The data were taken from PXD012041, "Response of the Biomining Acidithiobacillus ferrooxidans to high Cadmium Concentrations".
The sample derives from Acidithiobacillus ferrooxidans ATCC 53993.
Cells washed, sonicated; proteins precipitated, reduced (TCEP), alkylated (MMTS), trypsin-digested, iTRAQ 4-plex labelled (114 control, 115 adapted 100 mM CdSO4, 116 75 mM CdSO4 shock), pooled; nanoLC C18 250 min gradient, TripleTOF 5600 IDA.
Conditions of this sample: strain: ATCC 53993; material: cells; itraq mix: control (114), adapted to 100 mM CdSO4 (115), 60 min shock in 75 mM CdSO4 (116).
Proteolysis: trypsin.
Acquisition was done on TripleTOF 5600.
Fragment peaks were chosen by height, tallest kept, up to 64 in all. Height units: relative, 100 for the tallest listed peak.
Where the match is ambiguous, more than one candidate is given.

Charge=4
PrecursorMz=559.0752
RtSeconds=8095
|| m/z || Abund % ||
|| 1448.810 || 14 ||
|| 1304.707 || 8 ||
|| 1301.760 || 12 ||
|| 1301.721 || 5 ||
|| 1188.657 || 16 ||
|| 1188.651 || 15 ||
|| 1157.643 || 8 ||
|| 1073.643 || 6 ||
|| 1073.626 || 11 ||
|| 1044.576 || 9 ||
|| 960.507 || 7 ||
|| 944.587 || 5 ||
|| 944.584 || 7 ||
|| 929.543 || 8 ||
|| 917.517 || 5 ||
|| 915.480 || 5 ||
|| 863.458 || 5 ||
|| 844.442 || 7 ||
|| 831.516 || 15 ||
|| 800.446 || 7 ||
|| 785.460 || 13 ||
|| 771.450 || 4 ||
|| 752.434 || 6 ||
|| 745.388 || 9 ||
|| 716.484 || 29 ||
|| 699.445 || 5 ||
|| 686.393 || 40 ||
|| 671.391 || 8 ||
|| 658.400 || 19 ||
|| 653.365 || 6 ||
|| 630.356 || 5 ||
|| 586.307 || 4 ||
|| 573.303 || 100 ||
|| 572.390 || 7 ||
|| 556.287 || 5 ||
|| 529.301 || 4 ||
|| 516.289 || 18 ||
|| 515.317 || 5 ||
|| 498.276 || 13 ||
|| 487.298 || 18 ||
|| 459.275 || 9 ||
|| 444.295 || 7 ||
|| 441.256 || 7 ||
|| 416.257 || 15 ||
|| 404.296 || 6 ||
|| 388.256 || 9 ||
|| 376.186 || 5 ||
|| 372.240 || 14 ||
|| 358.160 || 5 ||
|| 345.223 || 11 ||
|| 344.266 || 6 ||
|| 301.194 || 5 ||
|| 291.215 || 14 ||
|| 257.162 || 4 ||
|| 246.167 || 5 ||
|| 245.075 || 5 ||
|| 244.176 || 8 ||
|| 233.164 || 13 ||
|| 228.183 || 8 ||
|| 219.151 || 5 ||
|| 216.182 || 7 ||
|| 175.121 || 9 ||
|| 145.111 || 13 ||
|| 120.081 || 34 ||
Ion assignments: 175.121: y1 +R | 345.223: y3 +AV | 444.295: y4 +V | 716.484: y5 +K[+144.1021] | 831.516: y6 +D | 416.257: y6^2+ | 944.587: y7 +I | 1073.643: y8 +E | 1188.657: y9 +D | 1301.760: y10 +I | 1448.810: y11 +F | 244.176: b1 +[+144.1021]-V | 372.240: b2 +Q | 459.275: b3 +S | 516.289: b4 +G | 573.303: b5 +G | 686.393: b6 +I | 785.460: b7 +V | 257.162: y2-NH3 | 441.256: b3-H2O | 498.276: b4-H2O | 556.287: b5-NH3 | 216.182: a1 | 658.400: a6 | 245.075: int(DE) | 358.160: int(IDE) | 376.186: int(FID) | 487.298: int(DK[+144.1021]V) | 630.356: int(EIDK[+144.1021]) | 120.081: imm F | 145.111: cleaved tag
Interpretation: [+144.1021]-VQSGGIVFIDEIDK[+144.1021]VAVR (confidence 99%)
Modified residues: an iTRAQ 4-plex tag on the N-terminus and an iTRAQ 4-plex tag on K14; Theoretical neutral mass: 2232.2722 Da; Error: -0.2 ppm; Backbone bonds with an ion: 16 of 17; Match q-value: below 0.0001; Species: Acidithiobacillus ferrooxidans; Order not shown by the fragments: A16-V17